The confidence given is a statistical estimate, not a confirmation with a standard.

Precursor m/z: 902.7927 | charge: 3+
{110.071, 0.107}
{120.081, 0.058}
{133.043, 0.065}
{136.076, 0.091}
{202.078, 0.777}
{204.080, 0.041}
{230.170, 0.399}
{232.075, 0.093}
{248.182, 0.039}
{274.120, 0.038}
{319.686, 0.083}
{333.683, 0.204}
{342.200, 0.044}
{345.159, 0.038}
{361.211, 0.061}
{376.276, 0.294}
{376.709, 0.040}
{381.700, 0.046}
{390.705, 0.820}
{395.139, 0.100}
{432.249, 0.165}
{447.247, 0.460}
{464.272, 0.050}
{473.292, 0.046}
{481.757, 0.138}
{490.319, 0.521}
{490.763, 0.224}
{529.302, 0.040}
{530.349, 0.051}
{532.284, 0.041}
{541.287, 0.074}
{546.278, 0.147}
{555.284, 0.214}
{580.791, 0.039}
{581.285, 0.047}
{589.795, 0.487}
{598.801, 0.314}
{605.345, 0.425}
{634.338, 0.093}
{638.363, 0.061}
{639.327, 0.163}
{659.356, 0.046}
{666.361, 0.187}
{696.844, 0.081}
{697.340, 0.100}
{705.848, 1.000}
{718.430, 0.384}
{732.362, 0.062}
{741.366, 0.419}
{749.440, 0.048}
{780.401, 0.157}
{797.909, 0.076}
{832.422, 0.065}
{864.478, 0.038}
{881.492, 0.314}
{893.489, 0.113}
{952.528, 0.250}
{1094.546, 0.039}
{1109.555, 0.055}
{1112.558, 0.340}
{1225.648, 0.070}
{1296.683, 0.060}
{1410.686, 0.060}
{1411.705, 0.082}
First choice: (tmt)-MAPHNLSESVDAIC(cam)AYIDNK(tmt)
How sure: very strong, 99%
Elemental formula: C111[13C]8H190N28[15N]2O37S2 | Calculated mass: 2705.3559 Da | Mass error: +0.1 ppm | Intensity explained: 86% | Bonds covered: 19 of 19 | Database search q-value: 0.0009 | Protein match: DNA gyrase subunit A (gyrA, A0AAD0YRM2) | Location: 182-201 | Neutral mass: 2705.356 Da | Cleavage: one end was not made by the enzyme
Fragment annotation:
{110.071, 0.107} = imm H
{120.081, 0.058} = none
{133.043, 0.065} = imm C(cam)
{136.076, 0.091} = imm Y
{202.078, 0.777} = none
{204.080, 0.041} = int(C(cam)A-CO)
{230.170, 0.399} = tag ion
{232.075, 0.093} = int(C(cam)A)
{248.182, 0.039} = none
{274.120, 0.038} = int(IC(cam))
{319.686, 0.083} = none
{333.683, 0.204} = b4++
{342.200, 0.044} = none
{345.159, 0.038} = int(AIC(cam))
{361.211, 0.061} = b1
{376.276, 0.294} = y1
{376.709, 0.040} = none
{381.700, 0.046} = b5-H2O++
{390.705, 0.820} = b5++
{395.139, 0.100} = int(C(cam)AY)
{432.249, 0.165} = b2
{447.247, 0.460} = b6++
{464.272, 0.050} = none
{473.292, 0.046} = y2-NH3
{481.757, 0.138} = b7-H2O++
{490.319, 0.521} = y2
{490.763, 0.224} = b7++
{529.302, 0.040} = b3
{530.349, 0.051} = none
{532.284, 0.041} = none
{541.287, 0.074} = none
{546.278, 0.147} = b8-H2O++
{555.284, 0.214} = b8++
{580.791, 0.039} = none
{581.285, 0.047} = none
{589.795, 0.487} = b9-H2O++
{598.801, 0.314} = b9++
{605.345, 0.425} = y3
{634.338, 0.093} = none
{638.363, 0.061} = a4
{639.327, 0.163} = b10-H2O++
{659.356, 0.046} = none
{666.361, 0.187} = b4
{696.844, 0.081} = b11-H2O++
{697.340, 0.100} = b11-NH3++
{705.848, 1.000} = b11++
{718.430, 0.384} = y4
{732.362, 0.062} = b12-H2O++
{741.366, 0.419} = b12++
{749.440, 0.048} = none
{780.401, 0.157} = b5
{797.909, 0.076} = b13++
{832.422, 0.065} = none
{864.478, 0.038} = none
{881.492, 0.314} = y5
{893.489, 0.113} = b6
{952.528, 0.250} = y6
{1094.546, 0.039} = y7-H2O
{1109.555, 0.055} = b8
{1112.558, 0.340} = y7
{1225.648, 0.070} = y8
{1296.683, 0.060} = y9
{1410.686, 0.060} = b11
{1411.705, 0.082} = y10

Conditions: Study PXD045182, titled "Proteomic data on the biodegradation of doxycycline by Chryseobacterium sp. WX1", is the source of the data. The sample is from Chryseobacterium sp. P567. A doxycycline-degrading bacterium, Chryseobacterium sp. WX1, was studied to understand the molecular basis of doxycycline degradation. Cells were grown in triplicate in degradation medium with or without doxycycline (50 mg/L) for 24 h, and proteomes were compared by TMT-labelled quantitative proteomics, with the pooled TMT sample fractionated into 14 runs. Recorded for this sample: strain: WX1; material: cells; time: 24 h; medium: doxycycline degradation medium. The proteins underwent trypsin digestion. Recorded with HCD fragmentation (instrument: Orbitrap Exploris 480).